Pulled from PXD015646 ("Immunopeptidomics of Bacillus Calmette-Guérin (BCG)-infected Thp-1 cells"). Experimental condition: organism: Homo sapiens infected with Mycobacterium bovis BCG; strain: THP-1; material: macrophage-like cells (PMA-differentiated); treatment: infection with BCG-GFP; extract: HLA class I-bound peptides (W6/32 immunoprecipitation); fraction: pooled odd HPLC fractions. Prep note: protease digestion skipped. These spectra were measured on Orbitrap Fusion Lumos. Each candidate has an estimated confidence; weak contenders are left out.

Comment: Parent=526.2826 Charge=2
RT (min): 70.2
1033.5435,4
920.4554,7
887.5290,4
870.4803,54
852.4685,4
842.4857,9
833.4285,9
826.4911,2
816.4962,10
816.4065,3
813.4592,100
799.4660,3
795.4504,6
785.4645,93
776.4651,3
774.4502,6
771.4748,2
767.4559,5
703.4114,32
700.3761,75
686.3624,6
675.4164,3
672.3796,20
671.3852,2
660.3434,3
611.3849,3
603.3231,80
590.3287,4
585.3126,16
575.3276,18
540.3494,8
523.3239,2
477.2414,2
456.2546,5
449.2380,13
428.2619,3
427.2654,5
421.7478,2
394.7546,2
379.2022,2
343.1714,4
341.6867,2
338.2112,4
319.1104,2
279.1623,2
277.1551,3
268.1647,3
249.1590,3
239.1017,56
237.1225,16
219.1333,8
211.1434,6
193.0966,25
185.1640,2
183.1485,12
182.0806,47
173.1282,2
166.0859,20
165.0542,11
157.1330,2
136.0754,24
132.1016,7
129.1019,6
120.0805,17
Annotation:
m/z 182.08: y1
m/z 239.10: y2
m/z 449.24: y4
m/z 343.17: b3
m/z 456.25: b4
m/z 603.32: b5
m/z 700.38: b6
m/z 813.46: b7
m/z 870.48: b8
m/z 585.31: b5-H2O
m/z 341.69: b6-H2O++
m/z 795.45: b7-H2O
m/z 852.47: b8-H2O
m/z 428.26: a4
m/z 575.33: a5
m/z 672.38: a6
m/z 785.46: a7
m/z 842.49: a8
m/z 183.15: internal PI-CO
m/z 211.14: internal PI
m/z 268.16: internal PIG
m/z 120.08: imm(F)
m/z 136.08: imm(Y)
What it could be:
1. EGRLFPIGY | 0.99
Mods: none
Chemical formula: C50H74N12O13
Theoretical neutral mass: 1050.5498 Da
Precursor mass error: +0.8 ppm
Explained intensity: 73%
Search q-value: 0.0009
Source protein: Histone-lysine N-methyltransferase 2B (KMT2B, Q9UMN6)
Measured neutral mass: 1050.551 Da